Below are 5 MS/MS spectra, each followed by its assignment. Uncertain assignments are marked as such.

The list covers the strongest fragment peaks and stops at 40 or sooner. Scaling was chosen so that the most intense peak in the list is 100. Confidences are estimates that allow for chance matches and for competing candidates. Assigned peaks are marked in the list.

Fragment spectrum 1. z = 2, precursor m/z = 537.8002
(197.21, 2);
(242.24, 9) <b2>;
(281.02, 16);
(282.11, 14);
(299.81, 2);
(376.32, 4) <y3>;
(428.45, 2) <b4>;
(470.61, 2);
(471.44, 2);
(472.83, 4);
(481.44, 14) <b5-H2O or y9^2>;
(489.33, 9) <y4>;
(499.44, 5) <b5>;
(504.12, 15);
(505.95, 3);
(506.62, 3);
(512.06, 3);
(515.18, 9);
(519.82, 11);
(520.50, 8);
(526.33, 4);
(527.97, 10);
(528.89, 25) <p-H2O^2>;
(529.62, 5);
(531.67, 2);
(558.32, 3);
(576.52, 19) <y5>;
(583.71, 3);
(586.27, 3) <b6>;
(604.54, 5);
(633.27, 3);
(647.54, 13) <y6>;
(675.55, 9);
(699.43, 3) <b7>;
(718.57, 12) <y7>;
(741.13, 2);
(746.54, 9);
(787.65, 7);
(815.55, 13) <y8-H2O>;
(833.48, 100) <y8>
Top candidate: LKS(+27.99)AASLNSR (70%); alternatively LKSAAS(+27.99)LNSR (15%); alternatively anything else (15%)
These differ only in where the modification sits.

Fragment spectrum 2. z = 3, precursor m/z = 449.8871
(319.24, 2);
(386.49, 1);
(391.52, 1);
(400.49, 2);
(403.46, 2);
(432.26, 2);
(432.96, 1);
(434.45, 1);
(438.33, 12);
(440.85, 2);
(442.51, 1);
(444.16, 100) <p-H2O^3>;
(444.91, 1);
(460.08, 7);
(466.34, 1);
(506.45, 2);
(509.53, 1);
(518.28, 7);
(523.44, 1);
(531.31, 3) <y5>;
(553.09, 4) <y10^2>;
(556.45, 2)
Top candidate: ENSVHLHGS(+27.99)PSR (15%); alternatively ENSVHLHGSPS(+27.99)R (15%); alternatively anything else (70%)
These differ only in where the modification sits.

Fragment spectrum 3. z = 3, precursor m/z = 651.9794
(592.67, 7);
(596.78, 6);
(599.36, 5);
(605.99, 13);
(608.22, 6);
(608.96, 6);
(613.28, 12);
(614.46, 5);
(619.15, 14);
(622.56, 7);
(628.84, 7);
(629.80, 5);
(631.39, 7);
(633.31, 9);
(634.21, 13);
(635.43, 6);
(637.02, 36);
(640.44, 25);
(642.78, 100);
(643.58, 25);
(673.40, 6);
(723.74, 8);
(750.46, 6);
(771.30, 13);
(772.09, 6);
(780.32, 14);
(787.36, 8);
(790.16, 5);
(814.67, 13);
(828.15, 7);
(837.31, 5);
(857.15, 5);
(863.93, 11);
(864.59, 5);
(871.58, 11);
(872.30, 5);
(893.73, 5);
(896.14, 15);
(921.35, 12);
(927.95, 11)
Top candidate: no peptide assigned

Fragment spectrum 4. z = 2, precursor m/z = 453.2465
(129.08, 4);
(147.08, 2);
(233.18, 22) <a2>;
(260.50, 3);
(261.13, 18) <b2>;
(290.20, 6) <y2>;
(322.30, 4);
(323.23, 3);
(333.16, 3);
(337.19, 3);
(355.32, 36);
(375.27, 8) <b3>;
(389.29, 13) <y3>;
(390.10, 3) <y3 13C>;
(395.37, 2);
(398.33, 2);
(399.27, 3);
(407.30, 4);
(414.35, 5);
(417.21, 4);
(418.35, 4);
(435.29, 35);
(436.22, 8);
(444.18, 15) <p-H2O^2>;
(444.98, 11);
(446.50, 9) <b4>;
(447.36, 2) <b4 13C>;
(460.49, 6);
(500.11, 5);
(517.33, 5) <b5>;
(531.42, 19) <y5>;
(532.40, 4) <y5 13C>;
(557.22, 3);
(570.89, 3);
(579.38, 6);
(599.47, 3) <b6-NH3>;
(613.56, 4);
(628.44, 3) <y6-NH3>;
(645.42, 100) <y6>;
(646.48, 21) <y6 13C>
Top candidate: FLNAAVS(+27.99)R (90%)
Residues the ladder does not order: F1-L2, S7-R8

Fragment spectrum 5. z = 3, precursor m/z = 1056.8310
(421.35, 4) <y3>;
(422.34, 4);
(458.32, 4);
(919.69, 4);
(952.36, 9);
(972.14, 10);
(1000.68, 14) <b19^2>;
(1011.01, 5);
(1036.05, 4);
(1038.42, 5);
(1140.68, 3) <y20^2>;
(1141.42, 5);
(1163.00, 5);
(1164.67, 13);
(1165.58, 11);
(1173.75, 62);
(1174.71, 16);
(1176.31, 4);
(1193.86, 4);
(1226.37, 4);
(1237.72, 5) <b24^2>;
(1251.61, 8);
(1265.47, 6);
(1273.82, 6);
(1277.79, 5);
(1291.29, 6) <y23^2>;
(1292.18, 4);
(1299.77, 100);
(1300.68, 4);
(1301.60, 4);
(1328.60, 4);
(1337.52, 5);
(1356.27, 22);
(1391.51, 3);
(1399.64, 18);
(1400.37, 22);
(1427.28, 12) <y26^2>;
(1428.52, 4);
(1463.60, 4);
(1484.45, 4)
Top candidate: DLSSQGEN(+0.98)GRPSADQ(+0.98)QSIKSNKGSHHHHK (20%); alternatively DLSSQGEN(+0.98)GRPSADQQ(+0.98)SIKSNKGSHHHHK (15%); alternatively DLSSQGEN(+0.98)GRPSADQQSIKSN(+0.98)KGSHHHHK (10%); alternatively anything else (55%)
These differ only in where the modification sits.

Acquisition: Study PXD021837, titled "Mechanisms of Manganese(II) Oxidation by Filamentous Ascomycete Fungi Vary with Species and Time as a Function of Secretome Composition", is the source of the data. Three Mn(II)-oxidizing Ascomycete fungi were grown in liquid acetate-yeast extract medium with Mn(II), and their cell-free secretomes were harvested after 7, 14 or 21 days to study how Mn(II) oxidation varies by species and secretome age. Mn(II)-oxidizing bands from native gels were cut and analysed by LC-MS/MS to identify candidate Mn(II)-oxidizing enzymes. These runs are from the second time point, one replicate per species. Culture filtrates (0.45 µm) concentrated on 10 kDa filters; native PAGE, Leucoberbelin blue-stained Mn-oxidizing bands excised, in-gel trypsin digestion; nanoLC-MS/MS on LTQ Orbitrap Velos. The digesting enzyme was trypsin. Fragments were measured at unit resolution, so match them within 0.5 m/z.